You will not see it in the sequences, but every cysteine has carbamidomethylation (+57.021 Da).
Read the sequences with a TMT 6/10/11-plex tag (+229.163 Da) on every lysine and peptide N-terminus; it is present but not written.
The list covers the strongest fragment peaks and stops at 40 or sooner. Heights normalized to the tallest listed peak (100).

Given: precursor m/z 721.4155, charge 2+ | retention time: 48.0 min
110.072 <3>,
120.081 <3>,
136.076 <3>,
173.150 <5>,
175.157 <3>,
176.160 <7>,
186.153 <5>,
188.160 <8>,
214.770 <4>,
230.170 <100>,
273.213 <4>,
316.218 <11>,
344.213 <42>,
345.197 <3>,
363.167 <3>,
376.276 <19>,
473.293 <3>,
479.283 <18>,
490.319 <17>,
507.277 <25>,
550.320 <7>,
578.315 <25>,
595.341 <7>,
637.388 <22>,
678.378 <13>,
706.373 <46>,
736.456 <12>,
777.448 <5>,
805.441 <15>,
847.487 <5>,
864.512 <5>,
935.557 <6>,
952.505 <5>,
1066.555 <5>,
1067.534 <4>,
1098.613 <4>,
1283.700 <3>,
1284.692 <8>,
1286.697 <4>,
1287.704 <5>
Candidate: NYAQVFNK (0.99)
Formula: C61[13C]8H106N14[15N]2O17 | Calculated monoisotopic mass: 1440.8131 Da | Error: +2.3 ppm | Explained intensity: 85% | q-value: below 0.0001 | Protein's organism: Mus musculus | Order not fixed by the main ion series: none
Ion assignments:
  376.276 y1
  490.319 y2
  637.388 y3
  736.456 y4
  864.512 y5
  935.557 y6
  1098.613 y7
  344.213 b1
  507.277 b2
  578.315 b3
  706.373 b4
  805.441 b5
  952.505 b6
  1066.555 b7
  473.293 y2-NH3
  847.487 y5-NH3
  316.218 a1
  479.283 a2
  550.320 a3
  678.378 a4
  777.448 a5
  363.167 int(YAQ)
  120.081 imm(F)
  136.076 imm(Y)
  230.170 whole tag

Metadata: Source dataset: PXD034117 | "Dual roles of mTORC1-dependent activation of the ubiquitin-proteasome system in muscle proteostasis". The sample comes from Mus musculus. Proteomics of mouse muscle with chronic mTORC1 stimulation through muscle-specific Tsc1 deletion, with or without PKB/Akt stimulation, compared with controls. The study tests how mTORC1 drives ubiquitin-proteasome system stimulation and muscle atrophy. Sample conditions: material: skeletal muscle. The enzyme used for digestion was trypsin. Instrument of acquisition: Q Exactive HF.